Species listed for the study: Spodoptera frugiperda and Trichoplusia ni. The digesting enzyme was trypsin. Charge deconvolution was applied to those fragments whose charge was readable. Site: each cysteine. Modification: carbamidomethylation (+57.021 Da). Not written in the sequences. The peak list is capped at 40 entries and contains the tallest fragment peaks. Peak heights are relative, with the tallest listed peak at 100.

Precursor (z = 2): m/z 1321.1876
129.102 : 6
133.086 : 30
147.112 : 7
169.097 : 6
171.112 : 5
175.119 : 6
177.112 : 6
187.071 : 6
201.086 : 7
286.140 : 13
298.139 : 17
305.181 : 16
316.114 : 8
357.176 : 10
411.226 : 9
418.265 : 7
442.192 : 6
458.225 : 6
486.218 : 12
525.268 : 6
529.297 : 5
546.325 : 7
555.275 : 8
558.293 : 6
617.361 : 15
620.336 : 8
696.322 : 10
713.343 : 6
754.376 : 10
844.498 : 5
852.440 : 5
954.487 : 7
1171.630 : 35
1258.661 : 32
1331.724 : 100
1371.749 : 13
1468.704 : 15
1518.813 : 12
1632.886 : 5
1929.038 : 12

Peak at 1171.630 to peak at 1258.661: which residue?
The spacing of 87.031 matches serine (S), whose residue mass is 87.032.

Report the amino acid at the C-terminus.
Lysine, symbol K.

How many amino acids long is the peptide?
Residue count: 25.

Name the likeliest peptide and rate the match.
GLDAELNPAELFLSPTENIAQISAK
Confidence in the match: 0.99
Alternative assignments: nothing close

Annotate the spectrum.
{"129.10": "y1-18", "147.11": "y1", "169.10": "internal PA", "171.11": "b2", "187.07": "internal DA", "201.09": "internal AE", "286.14": "b3", "298.14": "internal PAE", "305.18": "y3", "316.11": "internal DAE", "357.18": "b4", "411.23": "internal PAEL", "418.27": "y4", "442.19": "internal PTEN", "458.23": "a5", "486.22": "b5", "529.30": "y5-17", "546.33": "y5", "555.28": "internal PTENI", "558.29": "internal PAELF", "617.36": "y6", "696.32": "b7-17", "713.34": "b7", "1171.63": "y11", "1258.66": "y12", "1371.75": "y13", "1518.81": "y14", "1929.04": "y18"}

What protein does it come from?
Uncharacterized protein LOC118267408 isoform X1 (LOC118267408, A0A9R0DNE1, Spodoptera frugiperda), residues 1488 to 1512; it is shared, with other genes numbering 1.